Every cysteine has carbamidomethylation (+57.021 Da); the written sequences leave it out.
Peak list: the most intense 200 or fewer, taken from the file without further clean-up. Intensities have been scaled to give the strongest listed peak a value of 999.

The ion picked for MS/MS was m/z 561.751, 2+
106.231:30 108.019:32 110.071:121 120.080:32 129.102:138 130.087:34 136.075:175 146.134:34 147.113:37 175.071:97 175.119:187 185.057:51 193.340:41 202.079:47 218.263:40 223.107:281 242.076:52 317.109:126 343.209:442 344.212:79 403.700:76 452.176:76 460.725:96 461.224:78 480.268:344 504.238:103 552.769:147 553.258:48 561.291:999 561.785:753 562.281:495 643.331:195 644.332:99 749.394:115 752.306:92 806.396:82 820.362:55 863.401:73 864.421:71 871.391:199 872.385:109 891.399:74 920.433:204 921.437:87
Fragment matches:
mz,ion
175.119,y(1)
343.209,y(3)
480.268,y(4)
643.331,y(5)
806.396,y(6)
403.700,y(6)^2+
920.433,y(8)
460.725,y(8)^2+
504.238,y(9)^2+
317.109,b(4)
185.057,b(2)-H2O
242.076,b(3)-H2O
175.071,a(2)
110.071,immonium H
136.075,immonium Y
344.212,y(3) isotope
461.224,y(8)^2+ isotope
644.332,y(5) isotope
921.437,y(8) isotope
Plausible peptides:
1. DSGGYYHPAR (prob. 0.99)
Mods: none
Share of listed intensity explained: 40%
Cleavages seen: 7 of 9
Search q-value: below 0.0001
Organism: Homo sapiens

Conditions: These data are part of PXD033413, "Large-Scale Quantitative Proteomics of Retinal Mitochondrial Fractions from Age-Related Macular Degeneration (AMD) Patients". Material from Homo sapiens was analysed. Sample details: material: retinal pigment epithelium, organelle-enriched fraction; clinical group: early AMD (Minnesota Grading System stage 2). The digesting enzyme was trypsin. Measured on Orbitrap Fusion Lumos.